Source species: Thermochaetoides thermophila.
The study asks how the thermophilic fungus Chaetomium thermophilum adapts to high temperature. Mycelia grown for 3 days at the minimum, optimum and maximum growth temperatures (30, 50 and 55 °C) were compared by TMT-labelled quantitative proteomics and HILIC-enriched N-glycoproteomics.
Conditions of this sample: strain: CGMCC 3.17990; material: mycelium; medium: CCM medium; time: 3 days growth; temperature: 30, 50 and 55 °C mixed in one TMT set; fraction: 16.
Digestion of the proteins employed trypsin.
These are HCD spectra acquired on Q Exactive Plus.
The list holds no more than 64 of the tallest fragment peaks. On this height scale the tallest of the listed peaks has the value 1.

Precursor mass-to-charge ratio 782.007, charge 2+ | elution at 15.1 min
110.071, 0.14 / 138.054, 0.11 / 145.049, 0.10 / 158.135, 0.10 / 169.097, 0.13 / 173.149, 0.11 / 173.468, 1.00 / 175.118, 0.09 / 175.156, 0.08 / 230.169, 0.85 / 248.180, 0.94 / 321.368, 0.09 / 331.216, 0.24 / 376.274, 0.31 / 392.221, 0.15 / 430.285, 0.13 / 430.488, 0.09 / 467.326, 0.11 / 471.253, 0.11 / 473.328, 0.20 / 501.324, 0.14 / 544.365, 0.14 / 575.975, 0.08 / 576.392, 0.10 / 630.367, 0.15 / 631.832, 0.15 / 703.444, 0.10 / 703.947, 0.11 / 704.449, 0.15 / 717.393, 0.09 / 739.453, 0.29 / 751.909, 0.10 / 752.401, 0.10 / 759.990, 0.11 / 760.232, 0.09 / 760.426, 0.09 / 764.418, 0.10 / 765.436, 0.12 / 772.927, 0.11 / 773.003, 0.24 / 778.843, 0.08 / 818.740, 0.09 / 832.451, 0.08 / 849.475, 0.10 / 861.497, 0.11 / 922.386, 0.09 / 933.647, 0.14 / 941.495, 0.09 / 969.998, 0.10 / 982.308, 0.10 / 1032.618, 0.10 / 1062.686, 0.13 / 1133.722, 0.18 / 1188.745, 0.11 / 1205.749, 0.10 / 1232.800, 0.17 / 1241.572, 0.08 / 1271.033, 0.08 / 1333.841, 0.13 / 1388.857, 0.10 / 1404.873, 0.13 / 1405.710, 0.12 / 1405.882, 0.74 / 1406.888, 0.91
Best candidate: [TMT6plex]-TVAESLK[TMT6plex]K[TMT6plex] 99%
Calculated monoisotopic mass: 1562.0012 Da | Explained intensity: 26% | Cleavages seen: 6 of 7 | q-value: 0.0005 | From protein: Putative GTP binding protein (CTHT_0012160, G0S131) | Location: 344-351 | Organism: Chaetomium thermophilum | Precursor neutral mass: 1561.999 Da
Fragment assignments: 376.274 [y1], 933.647 [y4], 467.326 [y4²⁺], 1062.686 [y5], 1133.722 [y6], 1232.800 [y7], 331.216 [b1], 430.285 [b2], 501.324 [b3], 630.367 [b4], 717.393 [b5], 473.328 [a3], 773.003 [parent-H2O²⁺], 230.169 [whole tag]